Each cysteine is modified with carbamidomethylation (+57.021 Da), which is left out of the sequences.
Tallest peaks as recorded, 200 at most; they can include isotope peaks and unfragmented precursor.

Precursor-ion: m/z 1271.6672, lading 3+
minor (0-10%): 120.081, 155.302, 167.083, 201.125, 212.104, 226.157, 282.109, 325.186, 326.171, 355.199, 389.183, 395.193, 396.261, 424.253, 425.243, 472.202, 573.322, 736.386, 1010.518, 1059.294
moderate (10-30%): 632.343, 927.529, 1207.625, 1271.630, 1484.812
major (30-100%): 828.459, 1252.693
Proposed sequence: DIDGAFFGPSFPHIFLQTFPNLVPLDVPVPYQPK
Confidence: low
Identified fragments:
| m/z | ion |
|---|---|
| 120.081 | imm F |
| 201.125 | a2 |
| 212.104 | PN internal |
| 325.186 | PNL internal |
| 326.171 | PLD internal |
| 355.199 | y3-NH3 |
| 389.183 | PYQ internal |
| 424.253 | PNLV internal |
| 472.202 | b5 |
| 632.343 | y5 |
| 828.459 | y7 |
| 927.529 | y8 |
| 1252.693 | y11 |

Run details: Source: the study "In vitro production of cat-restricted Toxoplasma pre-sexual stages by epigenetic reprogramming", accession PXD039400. Species in the dataset: Homo sapiens and Toxoplasma gondii RH. Experimental condition: strain: RH AP2XII-1 mAID / AP2XI-2 mAID; material: infected human foreskin fibroblast cells; genotype: AP2XII-1 and AP2XI-2 conditional double knockdown (auxin-inducible degron); treatment: indole-3-acetic acid (AP2 depletion); time: 48 h; medium: DMEM with 10% fetal bovine serum. Enzyme: trypsin. MS used: Q Exactive HF.